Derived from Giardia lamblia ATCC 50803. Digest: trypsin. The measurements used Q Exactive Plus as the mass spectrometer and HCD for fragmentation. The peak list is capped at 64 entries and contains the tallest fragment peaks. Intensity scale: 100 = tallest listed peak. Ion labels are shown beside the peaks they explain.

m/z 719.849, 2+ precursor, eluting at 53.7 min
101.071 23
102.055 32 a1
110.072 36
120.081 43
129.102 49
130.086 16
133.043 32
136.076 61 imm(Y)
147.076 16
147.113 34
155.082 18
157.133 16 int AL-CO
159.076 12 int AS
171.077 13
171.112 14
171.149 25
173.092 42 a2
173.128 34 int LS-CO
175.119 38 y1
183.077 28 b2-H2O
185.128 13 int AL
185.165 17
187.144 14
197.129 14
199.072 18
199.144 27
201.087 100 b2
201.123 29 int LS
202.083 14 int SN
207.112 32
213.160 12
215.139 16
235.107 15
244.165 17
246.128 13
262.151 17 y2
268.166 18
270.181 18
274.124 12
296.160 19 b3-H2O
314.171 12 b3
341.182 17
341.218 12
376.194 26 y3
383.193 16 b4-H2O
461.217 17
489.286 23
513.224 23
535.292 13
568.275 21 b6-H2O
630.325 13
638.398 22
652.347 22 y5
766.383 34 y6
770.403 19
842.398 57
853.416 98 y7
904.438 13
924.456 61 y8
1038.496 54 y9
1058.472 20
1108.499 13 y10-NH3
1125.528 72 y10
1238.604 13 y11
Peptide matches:
1) EALSNASNYLNSR 0.99
Molecular formula: C59H95N19O23
Monoisotopic mass: 1437.6848 Da
Explained intensity: 53%
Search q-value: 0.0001
Protein's organism: Giardia intestinalis